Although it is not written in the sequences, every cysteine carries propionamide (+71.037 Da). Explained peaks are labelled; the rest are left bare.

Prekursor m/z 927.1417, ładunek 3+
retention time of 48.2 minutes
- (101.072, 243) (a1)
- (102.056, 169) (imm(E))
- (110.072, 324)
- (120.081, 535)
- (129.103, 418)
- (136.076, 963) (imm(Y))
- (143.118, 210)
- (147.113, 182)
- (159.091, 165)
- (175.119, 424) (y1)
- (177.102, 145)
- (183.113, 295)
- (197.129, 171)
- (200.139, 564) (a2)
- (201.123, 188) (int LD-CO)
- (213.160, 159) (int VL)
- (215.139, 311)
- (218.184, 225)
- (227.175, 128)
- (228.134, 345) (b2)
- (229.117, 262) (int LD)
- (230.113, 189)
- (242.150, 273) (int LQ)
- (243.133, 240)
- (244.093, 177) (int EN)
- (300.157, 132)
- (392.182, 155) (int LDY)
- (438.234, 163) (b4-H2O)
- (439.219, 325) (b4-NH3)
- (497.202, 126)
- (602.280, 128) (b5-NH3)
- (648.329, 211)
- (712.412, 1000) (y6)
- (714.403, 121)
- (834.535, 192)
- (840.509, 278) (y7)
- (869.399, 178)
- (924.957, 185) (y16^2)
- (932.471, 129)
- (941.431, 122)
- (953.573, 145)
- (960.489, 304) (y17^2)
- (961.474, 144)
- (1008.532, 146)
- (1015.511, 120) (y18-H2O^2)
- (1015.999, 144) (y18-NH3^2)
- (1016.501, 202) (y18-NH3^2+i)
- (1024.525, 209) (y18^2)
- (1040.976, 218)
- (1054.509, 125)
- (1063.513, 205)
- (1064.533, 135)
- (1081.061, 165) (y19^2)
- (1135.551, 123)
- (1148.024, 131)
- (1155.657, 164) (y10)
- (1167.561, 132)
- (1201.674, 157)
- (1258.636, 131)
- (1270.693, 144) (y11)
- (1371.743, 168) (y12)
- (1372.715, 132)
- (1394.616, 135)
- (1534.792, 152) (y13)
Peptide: QVLDYLQAENAYTDAMLKPQQALR
Assignment confidence: confident
Mods: none; Formula: C122H195N33O39S; Calculated mass: 2778.4011 Da; Precursor mass error: +0.8 ppm; Intensity explained: 53%; Backbone bonds with an ion: 12 of 23; Neutral mass: 2778.403 Da; Residues whose order the peaks leave open: Q1-V2, L3-Y5, E9-A11, A15-L17, P19-L23

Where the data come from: The protein sample was treated with trypsin for digestion. Spectrometer: Q Exactive.